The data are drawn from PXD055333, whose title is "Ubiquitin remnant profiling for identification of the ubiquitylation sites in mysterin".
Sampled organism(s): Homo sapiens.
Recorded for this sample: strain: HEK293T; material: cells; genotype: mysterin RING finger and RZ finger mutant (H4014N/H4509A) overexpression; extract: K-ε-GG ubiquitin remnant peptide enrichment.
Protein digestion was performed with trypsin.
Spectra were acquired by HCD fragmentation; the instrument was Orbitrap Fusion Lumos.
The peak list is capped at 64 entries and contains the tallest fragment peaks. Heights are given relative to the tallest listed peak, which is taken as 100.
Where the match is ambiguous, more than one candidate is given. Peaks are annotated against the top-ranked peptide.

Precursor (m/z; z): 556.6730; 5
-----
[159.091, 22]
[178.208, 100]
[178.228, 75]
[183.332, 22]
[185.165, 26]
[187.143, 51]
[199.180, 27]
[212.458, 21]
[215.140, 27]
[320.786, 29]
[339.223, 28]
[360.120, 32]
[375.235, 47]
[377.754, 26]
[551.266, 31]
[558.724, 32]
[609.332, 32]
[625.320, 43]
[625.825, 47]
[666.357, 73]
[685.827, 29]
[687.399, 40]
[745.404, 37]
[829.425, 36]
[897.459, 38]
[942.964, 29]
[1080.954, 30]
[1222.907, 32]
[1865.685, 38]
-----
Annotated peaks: Imm-W (159.09); y3 (375.24); y5 (609.33); y6 (666.36); b7 (829.43)
First choice: HVNIDHLHVGWYQSTYYGSFVTR (tentative, 60%); alternatively other (tentative, 40%)
Observed mass: 2778.329 Da